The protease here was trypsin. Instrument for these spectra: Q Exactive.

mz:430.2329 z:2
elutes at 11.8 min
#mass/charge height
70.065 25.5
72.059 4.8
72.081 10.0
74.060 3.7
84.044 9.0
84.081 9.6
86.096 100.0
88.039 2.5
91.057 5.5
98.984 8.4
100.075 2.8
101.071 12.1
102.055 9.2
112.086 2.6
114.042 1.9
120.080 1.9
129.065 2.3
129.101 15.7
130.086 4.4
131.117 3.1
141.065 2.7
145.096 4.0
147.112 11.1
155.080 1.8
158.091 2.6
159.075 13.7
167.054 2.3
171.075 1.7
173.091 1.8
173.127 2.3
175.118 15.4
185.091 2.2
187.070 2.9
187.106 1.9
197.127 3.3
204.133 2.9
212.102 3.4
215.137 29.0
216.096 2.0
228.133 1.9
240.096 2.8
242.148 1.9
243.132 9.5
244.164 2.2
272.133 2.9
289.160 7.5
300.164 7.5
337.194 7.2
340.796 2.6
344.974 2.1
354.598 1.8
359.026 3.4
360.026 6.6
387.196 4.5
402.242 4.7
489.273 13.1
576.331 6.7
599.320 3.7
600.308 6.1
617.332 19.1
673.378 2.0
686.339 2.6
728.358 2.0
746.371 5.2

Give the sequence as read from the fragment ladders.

The precursor, m/z 430.2329 with charge state 2+, has neutral mass 858.451 Da.

Reading the y ions from the C-terminus, with water plus a proton (19.018) as the start:
y1 175.118: +156.100 = R
y2 289.160: +114.042 = N
y3 402.242: +113.082 = L/I
y4 489.273: +87.031 = S
y5 617.332: +128.059 = Q
y6 746.371: +129.039 = E
Final y -> MH+: 113.09 = L/I

It matches LEQSLNR, which is 858.456 Da by calculation. The mass differences alone cannot distinguish L from I.

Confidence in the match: very strong, 99%
Fragment ions: 86.096 -> imm(L/I), 215.137 -> a2, 617.332 -> y5, 175.118 -> y1, 489.273 -> y4, 101.071 -> imm(Q), 243.132 -> b2, 102.055 -> imm(E), 84.044 -> imm(E-H2O), 289.160 -> y2, 300.164 -> y5-H2O²⁺, 600.308 -> y5-NH3, 746.371 -> y6, 402.242 -> y3, 599.320 -> y5-H2O, 272.133 -> y2-NH3, 158.091 -> y1-NH3, 112.086 -> imm(R-NH3), 728.358 -> y6-H2O, 216.096 -> QS internal, 228.133 -> LN internal